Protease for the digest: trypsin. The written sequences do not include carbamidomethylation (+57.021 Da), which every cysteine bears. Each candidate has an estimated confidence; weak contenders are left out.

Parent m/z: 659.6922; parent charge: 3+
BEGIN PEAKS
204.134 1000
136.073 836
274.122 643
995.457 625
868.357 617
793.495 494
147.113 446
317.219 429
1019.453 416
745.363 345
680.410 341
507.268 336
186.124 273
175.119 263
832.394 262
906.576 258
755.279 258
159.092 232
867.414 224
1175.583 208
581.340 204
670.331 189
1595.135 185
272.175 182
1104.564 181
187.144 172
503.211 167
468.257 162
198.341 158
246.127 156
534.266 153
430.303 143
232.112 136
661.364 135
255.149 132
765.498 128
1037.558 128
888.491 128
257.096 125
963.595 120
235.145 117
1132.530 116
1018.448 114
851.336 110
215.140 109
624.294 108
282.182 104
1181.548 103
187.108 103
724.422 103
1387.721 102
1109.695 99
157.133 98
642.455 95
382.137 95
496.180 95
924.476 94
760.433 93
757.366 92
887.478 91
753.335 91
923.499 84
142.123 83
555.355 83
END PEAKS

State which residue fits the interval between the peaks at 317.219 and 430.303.
The separation is 113.084, consistent with leucine or isoleucine (L/I) at residue mass 113.084.

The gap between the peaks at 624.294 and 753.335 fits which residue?
The difference is 129.041, which corresponds to glutamate (E), residue mass 129.043.

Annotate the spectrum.
147.113 y(1) +K; 204.134 y(2) +G; 317.219 y(3) +L; 430.303 y(4) +L; 642.455 y(6) +IV; 1109.695 y(10); 555.355 y(10)^2; 274.122 b(2) +LC; 624.294 b(5) +VNH; 753.335 b(6) +E; 868.357 b(7) +D; 186.124 y(2)-H2O; 187.108 y(2)-NH3; 851.336 b(7)-NH3; 246.127 a(2); 382.137 int. HED; 468.257 int. DVRP; 496.180 int. NHED

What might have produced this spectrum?
LCVNHEDVRPDIVLLGK (very strong)
Further peaks fit a co-eluting peptide: HNVGVYQSVYSPNPFDR [z=3] - 175.119 y(1); 507.268 b(5); 534.266 y(4); 670.331 b(6); 745.363 y(6); 832.394 y(7); 995.457 y(8)